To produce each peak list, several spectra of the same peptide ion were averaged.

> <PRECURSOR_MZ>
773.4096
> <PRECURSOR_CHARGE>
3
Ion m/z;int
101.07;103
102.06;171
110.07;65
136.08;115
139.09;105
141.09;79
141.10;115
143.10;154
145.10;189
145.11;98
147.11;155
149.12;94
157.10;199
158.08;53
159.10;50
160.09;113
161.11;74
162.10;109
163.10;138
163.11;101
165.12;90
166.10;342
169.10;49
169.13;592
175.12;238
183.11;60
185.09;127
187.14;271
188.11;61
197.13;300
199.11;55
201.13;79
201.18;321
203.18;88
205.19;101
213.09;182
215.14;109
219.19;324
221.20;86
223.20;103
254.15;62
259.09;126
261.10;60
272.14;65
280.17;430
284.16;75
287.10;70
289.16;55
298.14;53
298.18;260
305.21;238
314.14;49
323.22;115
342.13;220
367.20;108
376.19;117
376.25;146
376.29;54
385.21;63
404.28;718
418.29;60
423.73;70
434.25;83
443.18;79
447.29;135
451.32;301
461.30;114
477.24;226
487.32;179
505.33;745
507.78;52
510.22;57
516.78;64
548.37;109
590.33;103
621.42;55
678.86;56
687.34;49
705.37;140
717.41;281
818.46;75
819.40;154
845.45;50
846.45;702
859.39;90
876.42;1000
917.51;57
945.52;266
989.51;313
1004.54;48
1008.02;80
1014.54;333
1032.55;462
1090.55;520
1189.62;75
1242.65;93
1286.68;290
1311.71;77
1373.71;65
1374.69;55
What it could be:
- [iTRAQ8plex]-VTPDEVSPVTLGDNLTSNR (99%)
PTMs: an iTRAQ 8-plex tag on the N-terminus | Elemental formula: C91[13C]7H164N27[15N]O36 | Calculated mass: 2317.2068 Da | Share of listed intensity explained: 65% | Protein: 4-deoxy-L-threo-5-hexosulose-uronate ketol-isomerase (kduI, Q46938) | Species: Escherichia coli
Ions assigned: y1 (175.12), y2 (289.16), y3 (376.19), y4 (477.24), y5 (590.33), y7 (819.40), y8 (876.42), y9 (989.51), y10 (1090.55), y11 (1189.62), y12 (1286.68), y13 (1373.71), y13^2 (687.34), b1 (404.28), b2 (505.33), b4 (717.41), b5 (846.45), b6 (945.52), b7 (1032.55), y2-NH3 (272.14), y8-NH3 (859.39), b2-H2O (487.32), b7-H2O (1014.54), b10-H2O (1311.71), a1 (376.29), a5 (818.46), int(SP-CO) (157.10), int(PV-CO) (169.13), int(VT-H2O) (183.11), int(SP) (185.09), int(TL-CO) (187.14), int(PV) (197.13), int(TP) (199.11), int(VT) (201.13), int(PD) (213.09), int(TL) (215.14), int(PVT-H2O) (280.17), int(VSP) (284.16), int(GDN) (287.10), int(PVT) (298.18), int(TPD) (314.14), int(PDE) (342.13), int(SPVT) (385.21), int(TPDE) (443.18), imm. E (102.06), tag ion (305.21)

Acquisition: Sample species: Escherichia coli. Fragmentation = HCD.